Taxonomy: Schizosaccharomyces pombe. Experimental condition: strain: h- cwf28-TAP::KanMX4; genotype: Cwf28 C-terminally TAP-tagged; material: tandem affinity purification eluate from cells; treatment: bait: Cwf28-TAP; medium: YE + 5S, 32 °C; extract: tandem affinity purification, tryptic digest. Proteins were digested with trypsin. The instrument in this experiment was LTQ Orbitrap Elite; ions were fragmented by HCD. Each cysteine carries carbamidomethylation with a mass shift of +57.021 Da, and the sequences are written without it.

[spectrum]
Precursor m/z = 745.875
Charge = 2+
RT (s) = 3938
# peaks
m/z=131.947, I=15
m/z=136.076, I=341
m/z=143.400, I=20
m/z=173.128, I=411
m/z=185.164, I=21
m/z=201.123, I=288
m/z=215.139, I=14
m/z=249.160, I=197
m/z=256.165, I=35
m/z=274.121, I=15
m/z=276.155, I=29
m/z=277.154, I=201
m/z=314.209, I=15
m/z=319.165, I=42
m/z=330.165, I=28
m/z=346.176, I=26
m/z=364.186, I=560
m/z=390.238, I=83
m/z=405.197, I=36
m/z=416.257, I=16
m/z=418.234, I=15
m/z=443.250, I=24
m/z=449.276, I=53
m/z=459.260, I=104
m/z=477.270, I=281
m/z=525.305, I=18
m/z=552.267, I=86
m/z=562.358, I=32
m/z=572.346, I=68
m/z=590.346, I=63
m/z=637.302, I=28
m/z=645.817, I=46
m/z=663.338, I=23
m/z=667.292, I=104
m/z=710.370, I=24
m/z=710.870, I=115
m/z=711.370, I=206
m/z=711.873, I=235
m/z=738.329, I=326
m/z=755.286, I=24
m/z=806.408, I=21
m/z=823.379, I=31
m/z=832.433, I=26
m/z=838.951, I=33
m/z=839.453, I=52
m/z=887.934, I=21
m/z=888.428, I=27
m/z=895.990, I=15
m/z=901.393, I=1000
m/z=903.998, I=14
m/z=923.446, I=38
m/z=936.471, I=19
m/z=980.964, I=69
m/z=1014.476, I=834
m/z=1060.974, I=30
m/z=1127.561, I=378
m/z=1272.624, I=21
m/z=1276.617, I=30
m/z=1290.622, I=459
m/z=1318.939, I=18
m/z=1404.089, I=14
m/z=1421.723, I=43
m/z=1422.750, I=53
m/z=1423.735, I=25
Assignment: SIYLLYADFEEK [almost certain]
Elemental formula: C71H103N13O22; Monoisotopic mass: 1489.7341 Da; Cleavages seen: 9 of 11; Protein: Pre-mRNA-splicing factor cwf3 (cwf3, Q9P7R9); Protein positions: 590-601; Organism: Schizosaccharomyces pombe; Order taken from the database: S1-I2, E11-K12
Peaks accounted for: imm Y 136.076; a2 173.128; b2 201.123; internal IY-CO 249.160; y2 276.155; internal IY 277.154; b3-H2O 346.176; b3 364.186; internal IYL 390.238; y3 405.197; a4 449.276; b4-H2O 459.260; b4 477.270; y4 552.267; b5-H2O 572.346; y10-NH3++ 637.302; y10++ 645.817; y5 667.292; y6 738.329; y7 901.393; y8 1014.476; y9 1127.561; y10-H2O 1272.624; y10 1290.622